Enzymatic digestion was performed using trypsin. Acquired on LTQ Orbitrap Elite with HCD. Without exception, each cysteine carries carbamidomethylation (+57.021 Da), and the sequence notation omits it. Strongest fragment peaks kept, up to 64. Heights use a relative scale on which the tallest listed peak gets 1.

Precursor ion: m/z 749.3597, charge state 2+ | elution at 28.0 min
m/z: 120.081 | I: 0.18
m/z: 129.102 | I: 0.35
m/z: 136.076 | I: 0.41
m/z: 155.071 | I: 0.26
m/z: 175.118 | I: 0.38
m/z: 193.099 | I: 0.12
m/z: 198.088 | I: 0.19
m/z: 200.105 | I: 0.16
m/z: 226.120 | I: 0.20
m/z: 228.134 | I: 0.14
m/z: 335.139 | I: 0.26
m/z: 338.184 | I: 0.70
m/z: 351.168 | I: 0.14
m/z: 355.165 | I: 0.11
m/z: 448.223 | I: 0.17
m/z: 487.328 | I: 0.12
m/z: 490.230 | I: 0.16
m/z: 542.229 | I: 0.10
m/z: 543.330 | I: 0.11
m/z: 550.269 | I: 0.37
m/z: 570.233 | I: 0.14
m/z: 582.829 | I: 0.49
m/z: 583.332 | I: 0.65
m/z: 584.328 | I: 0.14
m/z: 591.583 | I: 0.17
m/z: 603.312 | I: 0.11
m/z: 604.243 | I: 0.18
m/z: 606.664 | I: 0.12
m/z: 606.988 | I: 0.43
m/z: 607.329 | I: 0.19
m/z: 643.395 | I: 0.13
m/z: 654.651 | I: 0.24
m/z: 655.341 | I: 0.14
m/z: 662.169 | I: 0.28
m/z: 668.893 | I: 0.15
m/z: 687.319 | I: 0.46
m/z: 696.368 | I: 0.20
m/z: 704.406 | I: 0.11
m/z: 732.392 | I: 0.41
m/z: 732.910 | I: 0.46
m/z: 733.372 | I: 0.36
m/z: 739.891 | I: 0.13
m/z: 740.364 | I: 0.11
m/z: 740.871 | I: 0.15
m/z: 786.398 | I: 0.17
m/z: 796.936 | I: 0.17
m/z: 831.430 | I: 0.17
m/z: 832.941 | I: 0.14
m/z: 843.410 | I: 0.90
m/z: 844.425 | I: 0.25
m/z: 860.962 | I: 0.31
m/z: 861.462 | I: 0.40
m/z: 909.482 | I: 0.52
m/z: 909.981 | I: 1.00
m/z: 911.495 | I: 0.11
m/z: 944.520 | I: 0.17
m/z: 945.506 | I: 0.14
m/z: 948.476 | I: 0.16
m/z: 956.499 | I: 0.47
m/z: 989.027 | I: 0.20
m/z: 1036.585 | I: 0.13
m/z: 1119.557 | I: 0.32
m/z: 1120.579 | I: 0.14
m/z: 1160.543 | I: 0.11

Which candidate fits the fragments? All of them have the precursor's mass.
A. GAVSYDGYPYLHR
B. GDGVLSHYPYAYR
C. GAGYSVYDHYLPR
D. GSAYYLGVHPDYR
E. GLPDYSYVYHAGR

Choose D, GSAYYLGVHPDYR.

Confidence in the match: secure
Peaks accounted for:
mz,ion
136.076,imm Y
175.118,y1
198.088,b3-H2O
338.184,y2
542.229,b5
550.269,y4
687.319,y5
740.364,p-H2O++
740.871,p-H2O++ M+1
786.398,y6
843.410,y7
948.476,b9
956.499,y8
1119.557,y9
1160.543,b11